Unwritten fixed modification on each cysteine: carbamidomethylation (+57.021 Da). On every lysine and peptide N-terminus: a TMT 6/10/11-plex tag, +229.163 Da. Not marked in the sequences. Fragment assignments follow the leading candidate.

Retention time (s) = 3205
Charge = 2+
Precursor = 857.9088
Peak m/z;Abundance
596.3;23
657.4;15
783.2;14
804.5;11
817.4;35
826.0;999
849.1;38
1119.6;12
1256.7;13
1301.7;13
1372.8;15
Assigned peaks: y4 at 596.3 | b4 at 657.4 | b5 +M(ox) at 804.5 | b8 +SVE at 1119.6 | p-H2O++ at 849.1
Top hit: AINEM(ox)SVECNFR (very likely)
Modified residues: oxidation on M5 | Molecular formula: C68[13C]4H116N19[15N]O24S2 | Calculated monoisotopic mass: 1713.8017 Da | Matched intensity: 8% | Protein match: Zinc finger BED domain-containing protein 4 (ZBED4, O75132) | Position in protein: 908-919 | Residues whose order the peaks leave open: A1-E4, S6-E8, C9-R12

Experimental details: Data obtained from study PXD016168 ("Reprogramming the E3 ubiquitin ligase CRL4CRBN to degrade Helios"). The material is from Homo sapiens. Proteins were proteolysed with trypsin. These are CID spectra acquired on Orbitrap Fusion Lumos. Expect fragment mass errors of up to 0.5 m/z.